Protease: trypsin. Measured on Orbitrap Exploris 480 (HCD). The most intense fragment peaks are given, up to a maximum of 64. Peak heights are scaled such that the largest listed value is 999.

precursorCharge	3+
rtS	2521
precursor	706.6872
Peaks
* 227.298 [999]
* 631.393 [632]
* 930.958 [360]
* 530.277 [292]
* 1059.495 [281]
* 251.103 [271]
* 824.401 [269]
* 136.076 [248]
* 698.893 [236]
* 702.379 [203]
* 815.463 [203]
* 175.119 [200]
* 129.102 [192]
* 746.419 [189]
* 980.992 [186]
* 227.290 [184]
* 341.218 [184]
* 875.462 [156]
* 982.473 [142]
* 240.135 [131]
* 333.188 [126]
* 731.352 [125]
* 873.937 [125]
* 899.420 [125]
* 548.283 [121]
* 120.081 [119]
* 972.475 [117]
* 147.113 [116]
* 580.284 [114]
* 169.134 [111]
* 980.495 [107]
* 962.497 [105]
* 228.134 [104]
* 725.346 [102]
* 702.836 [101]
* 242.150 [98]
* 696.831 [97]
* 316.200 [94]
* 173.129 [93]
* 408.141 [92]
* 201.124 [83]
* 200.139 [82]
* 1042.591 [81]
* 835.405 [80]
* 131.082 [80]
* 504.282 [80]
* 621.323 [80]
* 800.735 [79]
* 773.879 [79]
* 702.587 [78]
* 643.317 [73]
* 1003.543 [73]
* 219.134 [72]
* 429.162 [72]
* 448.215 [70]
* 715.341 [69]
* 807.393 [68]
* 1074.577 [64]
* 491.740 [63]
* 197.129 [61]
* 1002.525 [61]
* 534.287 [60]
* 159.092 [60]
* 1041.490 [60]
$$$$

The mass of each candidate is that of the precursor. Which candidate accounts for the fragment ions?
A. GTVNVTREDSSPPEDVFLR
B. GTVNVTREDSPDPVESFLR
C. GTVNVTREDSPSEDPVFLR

C fits best. Compare the matched b and y ions: 10 for A, 10 for B and 13 for C.

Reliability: firm
Peak labels: immonium F 120.081, a2 131.082, y1 175.119, b3-H2O 240.135, y5^2 316.200, int(EDSP) 429.162, y9^2 530.277, y5 631.393, y6 746.419, y13^2 773.879, y14^2 824.401, y15^2 873.937, y7 875.462, y16^2 930.958, y8 962.497, b9 972.475, y17^2 980.495, y17^2+i 980.992, b10-H2O 1041.490
Apparently also in the isolation window: GALQNIIPASTGAAK/2 at m/z 706.40, with y1 147.113, b3 242.150, y6 534.287, y8 702.379, y9 815.463, y11 1042.591